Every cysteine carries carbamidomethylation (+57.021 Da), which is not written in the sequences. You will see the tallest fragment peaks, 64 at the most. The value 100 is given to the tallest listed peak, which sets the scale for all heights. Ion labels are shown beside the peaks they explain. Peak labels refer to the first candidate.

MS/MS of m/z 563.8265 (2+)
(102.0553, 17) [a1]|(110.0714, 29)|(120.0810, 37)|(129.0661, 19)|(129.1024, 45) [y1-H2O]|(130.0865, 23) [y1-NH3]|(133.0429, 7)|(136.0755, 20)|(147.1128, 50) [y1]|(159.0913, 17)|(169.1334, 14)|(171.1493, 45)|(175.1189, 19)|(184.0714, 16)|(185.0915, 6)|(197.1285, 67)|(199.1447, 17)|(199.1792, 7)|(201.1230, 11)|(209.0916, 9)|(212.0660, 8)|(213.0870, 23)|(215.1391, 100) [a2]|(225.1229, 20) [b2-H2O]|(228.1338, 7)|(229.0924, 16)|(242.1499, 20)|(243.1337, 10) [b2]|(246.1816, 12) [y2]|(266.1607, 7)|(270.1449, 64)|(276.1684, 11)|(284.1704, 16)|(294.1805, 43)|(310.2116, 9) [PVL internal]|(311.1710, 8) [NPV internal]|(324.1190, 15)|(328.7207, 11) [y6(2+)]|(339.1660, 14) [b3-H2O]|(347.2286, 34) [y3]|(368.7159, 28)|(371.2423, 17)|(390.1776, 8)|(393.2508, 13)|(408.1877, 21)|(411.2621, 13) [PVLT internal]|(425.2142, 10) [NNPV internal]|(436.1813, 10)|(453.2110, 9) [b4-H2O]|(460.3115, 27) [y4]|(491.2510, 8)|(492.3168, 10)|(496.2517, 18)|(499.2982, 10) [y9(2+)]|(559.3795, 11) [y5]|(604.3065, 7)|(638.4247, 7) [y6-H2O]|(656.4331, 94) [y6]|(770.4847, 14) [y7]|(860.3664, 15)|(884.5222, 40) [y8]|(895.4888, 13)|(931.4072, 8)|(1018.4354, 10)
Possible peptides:
1. EINNPVLTVK (99%)
Monoisotopic mass: 1125.6394 Da
Cleavages seen: 9 of 9
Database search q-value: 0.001
Observed mass: 1125.638 Da
Termini: one end was not made by the enzyme
Order not fixed by the main ion series: none

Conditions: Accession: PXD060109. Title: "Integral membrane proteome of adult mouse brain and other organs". The specimen is from Mus musculus. Conditions of this sample: genotype: wild type; material: heart; extract: integral membrane fraction (carbonate-extracted); time: adult. Protein cleavage by trypsin.